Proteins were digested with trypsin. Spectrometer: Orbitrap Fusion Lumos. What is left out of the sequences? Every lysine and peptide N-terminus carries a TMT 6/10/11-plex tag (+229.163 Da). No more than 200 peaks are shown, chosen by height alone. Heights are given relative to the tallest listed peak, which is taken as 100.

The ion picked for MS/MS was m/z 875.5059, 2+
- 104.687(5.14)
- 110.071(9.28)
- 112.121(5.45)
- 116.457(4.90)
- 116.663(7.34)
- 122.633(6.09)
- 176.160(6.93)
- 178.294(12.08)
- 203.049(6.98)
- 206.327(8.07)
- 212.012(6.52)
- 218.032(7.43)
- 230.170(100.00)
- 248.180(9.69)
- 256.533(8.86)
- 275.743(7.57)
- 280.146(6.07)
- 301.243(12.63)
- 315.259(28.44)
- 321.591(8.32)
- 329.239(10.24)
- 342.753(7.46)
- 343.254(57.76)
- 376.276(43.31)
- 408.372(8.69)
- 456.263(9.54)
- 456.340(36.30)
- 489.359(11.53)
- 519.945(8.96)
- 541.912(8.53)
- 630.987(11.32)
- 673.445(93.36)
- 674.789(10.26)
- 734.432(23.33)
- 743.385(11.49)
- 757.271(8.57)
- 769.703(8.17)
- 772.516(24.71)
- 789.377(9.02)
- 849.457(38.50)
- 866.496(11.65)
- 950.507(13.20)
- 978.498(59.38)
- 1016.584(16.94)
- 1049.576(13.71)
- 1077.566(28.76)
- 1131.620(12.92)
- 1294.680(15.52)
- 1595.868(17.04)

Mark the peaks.
ion	m/z
intact tag	230.170
a1	315.259
b1	343.254
y1	376.276
b2	456.340
y2	489.359
y4	673.445
b4	734.432
y5	772.516
b5	849.457
precursor-H2O²⁺	866.496
a6	950.507
b6	978.498
y7	1016.584
a7	1049.576
b7	1077.566
y8	1131.620
y9	1294.680

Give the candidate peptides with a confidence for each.
LIYDDEVPSLK, probability 99%

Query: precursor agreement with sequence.
m/z calculated: 875.5056. Resulting error: +0.4 ppm.

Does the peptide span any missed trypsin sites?
There are none.